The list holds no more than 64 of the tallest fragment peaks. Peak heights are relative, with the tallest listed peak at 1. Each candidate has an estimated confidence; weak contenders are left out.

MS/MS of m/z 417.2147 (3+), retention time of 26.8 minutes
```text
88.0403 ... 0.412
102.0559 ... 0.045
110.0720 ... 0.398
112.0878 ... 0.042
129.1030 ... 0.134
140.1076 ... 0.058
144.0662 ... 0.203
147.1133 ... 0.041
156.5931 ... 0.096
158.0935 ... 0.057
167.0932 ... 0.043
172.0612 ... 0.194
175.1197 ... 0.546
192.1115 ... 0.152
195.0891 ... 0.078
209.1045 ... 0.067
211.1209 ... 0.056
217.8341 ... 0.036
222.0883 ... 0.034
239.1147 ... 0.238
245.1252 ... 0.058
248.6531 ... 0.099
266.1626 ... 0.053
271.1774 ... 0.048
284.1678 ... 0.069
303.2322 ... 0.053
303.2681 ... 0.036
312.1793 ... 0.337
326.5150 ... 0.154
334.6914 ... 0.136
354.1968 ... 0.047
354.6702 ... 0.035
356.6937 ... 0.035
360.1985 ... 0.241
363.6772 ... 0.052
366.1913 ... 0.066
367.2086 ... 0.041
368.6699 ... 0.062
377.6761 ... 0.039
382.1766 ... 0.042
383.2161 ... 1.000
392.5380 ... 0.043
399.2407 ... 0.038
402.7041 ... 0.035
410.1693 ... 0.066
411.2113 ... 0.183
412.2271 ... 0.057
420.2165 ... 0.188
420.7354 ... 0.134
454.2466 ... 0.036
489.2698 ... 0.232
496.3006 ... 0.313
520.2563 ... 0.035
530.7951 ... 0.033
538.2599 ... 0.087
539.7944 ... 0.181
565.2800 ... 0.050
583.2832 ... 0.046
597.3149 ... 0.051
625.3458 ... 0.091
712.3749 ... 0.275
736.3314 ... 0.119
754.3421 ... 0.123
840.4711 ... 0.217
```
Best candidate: unknown
Observed mass: 1248.622 Da

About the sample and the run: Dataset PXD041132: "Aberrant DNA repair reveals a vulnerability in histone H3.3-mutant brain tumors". Source organism: Homo sapiens. Recorded for this sample: strain: U2OS; material: cells (histone gel bands from total extract). Cleaved with trypsin. How were the spectra acquired? On Q Exactive HF, using HCD.